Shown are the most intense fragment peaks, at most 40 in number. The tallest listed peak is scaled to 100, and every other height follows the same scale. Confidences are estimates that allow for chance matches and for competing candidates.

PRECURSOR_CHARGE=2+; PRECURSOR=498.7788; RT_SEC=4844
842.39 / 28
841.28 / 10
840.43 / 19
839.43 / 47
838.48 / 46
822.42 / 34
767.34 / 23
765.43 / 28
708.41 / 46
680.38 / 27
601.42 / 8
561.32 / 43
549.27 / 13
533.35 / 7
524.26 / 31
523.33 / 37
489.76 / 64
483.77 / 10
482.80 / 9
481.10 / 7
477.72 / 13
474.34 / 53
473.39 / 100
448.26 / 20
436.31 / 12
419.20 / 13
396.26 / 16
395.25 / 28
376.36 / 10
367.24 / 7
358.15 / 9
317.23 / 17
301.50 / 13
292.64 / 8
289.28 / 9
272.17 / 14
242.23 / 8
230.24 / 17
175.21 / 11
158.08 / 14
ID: [+229.1629]-SMLFGGR
Probability: 99%
Mods: a TMT 6/10/11-plex tag on the N-terminus
Formula: C41[13C]4H74N11[15N]O11S
Calculated mass: 995.5425 Da
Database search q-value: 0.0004
Source protein: Man1/Src1-like C-terminal domain-containing protein (PAPYR_8339, A0ABQ8UGJ0)
Species: Paratrimastix pyriformis
Observed mass: 995.543 Da
What each peak is:
mz,ion
158.08,y1-NH3
175.21,y1
272.17,y3-NH3
289.28,a1 or y3
317.23,b1
419.20,y4-NH3
436.31,y4
448.26,b2
489.76,prec-H2O++
533.35,a3
549.27,y5
561.32,b3
680.38,y6
708.41,b4
765.43,b5
822.42,b6

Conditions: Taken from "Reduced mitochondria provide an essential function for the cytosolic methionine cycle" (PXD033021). The origin of the sample is Paratrimastix pyriformis. The sample: material: cells; tmt channels: differential centrifugation subcellular fractions (LOPIT). The protease used was trypsin. The fragmentation method was CID, and the measurements were made on Orbitrap Fusion. MS2 resolution: low (0.5 m/z tolerance).